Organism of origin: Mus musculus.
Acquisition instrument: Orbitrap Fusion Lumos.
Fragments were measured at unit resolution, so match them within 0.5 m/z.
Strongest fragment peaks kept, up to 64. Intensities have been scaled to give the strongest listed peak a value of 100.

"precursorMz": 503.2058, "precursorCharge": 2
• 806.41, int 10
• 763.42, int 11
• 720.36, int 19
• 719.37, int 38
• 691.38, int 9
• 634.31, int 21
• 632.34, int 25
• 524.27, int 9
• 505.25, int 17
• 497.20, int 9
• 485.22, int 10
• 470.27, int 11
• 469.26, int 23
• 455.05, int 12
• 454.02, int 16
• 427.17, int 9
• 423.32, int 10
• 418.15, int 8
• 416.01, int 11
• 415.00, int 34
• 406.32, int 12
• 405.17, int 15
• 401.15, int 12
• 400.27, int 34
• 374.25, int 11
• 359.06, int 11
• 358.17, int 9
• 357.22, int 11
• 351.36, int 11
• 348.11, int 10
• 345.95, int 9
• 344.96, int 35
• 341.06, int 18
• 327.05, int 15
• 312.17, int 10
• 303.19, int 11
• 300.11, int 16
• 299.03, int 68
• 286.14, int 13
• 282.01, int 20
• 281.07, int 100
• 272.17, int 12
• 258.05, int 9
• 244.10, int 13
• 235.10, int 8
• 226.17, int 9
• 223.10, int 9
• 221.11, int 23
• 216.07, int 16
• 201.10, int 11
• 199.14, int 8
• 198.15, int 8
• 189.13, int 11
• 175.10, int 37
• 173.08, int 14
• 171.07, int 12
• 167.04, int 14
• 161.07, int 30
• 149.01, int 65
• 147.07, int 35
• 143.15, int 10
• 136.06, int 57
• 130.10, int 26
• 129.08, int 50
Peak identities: 175.10: y1 +R | 303.19: y2 +Q | 400.27: y3 +P | 189.13: b2 +TS | 286.14: y2-NH3 | 469.26: y4-H3PO4 | 632.34: y5-H3PO4 | 719.37: y6-H3PO4 | 806.41: y7-H3PO4 | 171.07: b2-H2O | 258.05: b3-H2O | 161.07: a2 | 136.06: immonium Y | 401.15: y3 iso1 | 720.36: y6-H3PO4 iso1
Candidates:
1. TSSYS(+79.97)PQR	probable, 90%
2. TSS(+79.97)YSPQR	unlikely, 5%
Precursor error: +0.6 ppm
Bonds covered: 4 of 7
Protein match: Protein FAM171B (Fam171b, Q14CH0)
Residues: 432-439
Organism: Mus musculus